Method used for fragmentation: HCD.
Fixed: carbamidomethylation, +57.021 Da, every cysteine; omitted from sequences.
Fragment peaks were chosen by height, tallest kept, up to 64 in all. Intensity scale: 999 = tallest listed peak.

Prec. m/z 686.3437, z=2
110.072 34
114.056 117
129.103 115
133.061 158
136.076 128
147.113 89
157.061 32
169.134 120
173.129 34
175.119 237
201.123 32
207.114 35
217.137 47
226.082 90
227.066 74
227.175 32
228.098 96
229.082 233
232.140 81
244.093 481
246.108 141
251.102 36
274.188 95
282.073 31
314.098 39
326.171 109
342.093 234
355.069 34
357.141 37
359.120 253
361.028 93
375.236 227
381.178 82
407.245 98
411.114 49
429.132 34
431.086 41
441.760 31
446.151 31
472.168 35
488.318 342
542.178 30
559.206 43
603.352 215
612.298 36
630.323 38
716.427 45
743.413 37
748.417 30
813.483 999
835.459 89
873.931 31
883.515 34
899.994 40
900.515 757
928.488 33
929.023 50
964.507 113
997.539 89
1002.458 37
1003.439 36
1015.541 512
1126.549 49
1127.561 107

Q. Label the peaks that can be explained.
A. {"175.119": "y1", "274.188": "y2", "375.236": "y3", "488.318": "y4", "603.352": "y5", "716.427": "y6", "813.483": "y7", "407.245": "y7^2", "900.515": "y8", "1015.541": "y9", "114.056": "b1", "229.082": "b2", "357.141": "b3", "472.168": "b4", "559.206": "b5", "441.760": "y8-H2O^2", "997.539": "y9-H2O", "542.178": "b5-NH3", "173.129": "int. TV-CO", "201.123": "int. TV", "244.093": "int. DQ", "326.171": "int. PLD", "359.120": "int. DQD", "446.151": "int. DQDS"}

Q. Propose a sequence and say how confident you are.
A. [Acetyl]-ADQDSPLDLTVR
Reliability: 99%
Also possible: -

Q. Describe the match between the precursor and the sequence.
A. Theoretical m/z 686.3412; mass error +3.7 ppm.

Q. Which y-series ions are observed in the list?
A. y1, y2, y3, y4, y5, y6, y7, y8 and y9.